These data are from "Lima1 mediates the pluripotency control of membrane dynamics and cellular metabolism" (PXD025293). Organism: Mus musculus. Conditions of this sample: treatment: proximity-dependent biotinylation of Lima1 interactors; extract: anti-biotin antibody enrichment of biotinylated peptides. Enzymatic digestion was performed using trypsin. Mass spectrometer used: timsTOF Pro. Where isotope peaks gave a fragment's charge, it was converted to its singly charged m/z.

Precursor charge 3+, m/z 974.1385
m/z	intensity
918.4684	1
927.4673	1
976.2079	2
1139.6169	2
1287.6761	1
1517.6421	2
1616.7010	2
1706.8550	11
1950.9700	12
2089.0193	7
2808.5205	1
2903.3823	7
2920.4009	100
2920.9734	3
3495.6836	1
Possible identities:
* NSEGQYHC[Carbamidomethyl]PVLYSVFTDNTHIVAIR [60%]
Assigned peaks:
918.4684	1	?
927.4673	1	?
976.2079	2	?
1139.6169	2	y10
1287.6761	1	?
1517.6421	2	b13-H2O
1616.7010	2	b14-H2O
1706.8550	11	?
1950.9700	12	?
2089.0193	7	?
2808.5205	1	?
2903.3823	7	?
2920.4009	100	parent
2920.9734	3	?
3495.6836	1	?